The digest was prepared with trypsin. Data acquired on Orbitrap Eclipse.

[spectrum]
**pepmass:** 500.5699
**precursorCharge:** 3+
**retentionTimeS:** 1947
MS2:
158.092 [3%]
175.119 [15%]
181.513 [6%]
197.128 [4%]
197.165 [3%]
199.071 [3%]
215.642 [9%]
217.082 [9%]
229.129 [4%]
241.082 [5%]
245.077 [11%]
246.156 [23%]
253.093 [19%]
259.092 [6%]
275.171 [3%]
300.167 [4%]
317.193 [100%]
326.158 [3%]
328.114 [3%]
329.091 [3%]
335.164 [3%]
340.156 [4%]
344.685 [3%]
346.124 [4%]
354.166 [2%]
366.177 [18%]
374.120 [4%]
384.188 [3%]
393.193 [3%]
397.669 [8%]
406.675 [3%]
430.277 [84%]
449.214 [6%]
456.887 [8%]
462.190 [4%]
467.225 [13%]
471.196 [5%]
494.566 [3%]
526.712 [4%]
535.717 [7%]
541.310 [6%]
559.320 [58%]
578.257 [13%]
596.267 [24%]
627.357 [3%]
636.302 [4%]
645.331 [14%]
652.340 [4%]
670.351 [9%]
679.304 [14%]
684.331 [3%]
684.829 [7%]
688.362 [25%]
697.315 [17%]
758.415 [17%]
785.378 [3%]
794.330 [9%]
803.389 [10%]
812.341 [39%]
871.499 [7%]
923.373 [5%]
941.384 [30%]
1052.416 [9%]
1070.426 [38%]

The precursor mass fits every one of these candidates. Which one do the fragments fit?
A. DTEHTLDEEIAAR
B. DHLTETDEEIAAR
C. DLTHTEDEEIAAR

Answer: B
Matched b and y fragment ions: 18 for A, 20 for B and 18 for C.

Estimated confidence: confident, 99%
Annotated peaks: 158.092: y1-17, 175.119: y1, 199.071: internal TD-18, 215.642: y4(2+), 217.082: internal TD, 229.129: y2-17, 241.082: internal EE-18, 245.077: internal DE, 246.156: y2, 253.093: b2, 259.092: internal EE, 300.167: y3-17, 317.193: y3, 328.114: internal ETD-18, 340.156: b6-18(2+), 344.685: y6(2+), 346.124: internal ETD, 366.177: b3, 374.120: internal DEE, 393.193: y7-18(2+), 397.669: b7-18(2+), 406.675: b7(2+), 430.277: y4, 449.214: b4-18, 462.190: b8-18(2+), 467.225: b4, 471.196: b8(2+), 494.566: parent-18(3+), 526.712: b9-18(2+), 535.717: b9(2+), 541.310: y5-18, 559.320: y5, 578.257: b5-18, 596.267: b5, 670.351: y6-18, 679.304: b6-18, 684.331: y12-17(2+), 688.362: y6, 697.315: b6, 785.378: y7-18, 794.330: b7-18, 803.389: y7, 812.341: b7, 923.373: b8-18, 941.384: b8, 1052.416: b9-18, 1070.426: b9